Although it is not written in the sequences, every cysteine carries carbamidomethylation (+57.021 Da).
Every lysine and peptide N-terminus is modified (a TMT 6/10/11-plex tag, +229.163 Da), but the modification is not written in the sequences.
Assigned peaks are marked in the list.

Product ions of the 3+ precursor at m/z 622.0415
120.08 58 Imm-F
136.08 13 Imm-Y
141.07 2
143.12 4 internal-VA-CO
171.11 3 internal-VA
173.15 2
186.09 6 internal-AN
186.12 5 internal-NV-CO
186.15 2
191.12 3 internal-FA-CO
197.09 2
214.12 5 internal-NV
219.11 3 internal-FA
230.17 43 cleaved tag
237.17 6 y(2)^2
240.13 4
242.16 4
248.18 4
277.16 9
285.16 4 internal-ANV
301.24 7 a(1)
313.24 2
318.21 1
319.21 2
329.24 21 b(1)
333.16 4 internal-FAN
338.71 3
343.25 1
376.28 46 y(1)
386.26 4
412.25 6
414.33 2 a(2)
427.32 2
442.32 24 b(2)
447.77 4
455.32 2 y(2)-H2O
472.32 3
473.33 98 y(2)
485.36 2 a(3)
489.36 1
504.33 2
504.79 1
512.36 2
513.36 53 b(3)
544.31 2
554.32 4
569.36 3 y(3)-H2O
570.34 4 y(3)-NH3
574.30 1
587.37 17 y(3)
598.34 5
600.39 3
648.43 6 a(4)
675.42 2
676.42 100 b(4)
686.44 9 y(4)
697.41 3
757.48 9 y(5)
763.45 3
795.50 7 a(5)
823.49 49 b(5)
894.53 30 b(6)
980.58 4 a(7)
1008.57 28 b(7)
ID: VIAYFANVAVNPK 99%
Calculated mass: 1863.1024 Da; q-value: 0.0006

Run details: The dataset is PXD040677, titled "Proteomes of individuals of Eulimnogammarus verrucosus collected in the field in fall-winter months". Conditions of this sample: organism: Eulimnogammarus verrucosus; material: whole body; setting: lake littoral, field collected. Digested with trypsin. The instrument used was Q Exactive HF. Fragments with a clear isotope pattern were recalculated as singly charged ions.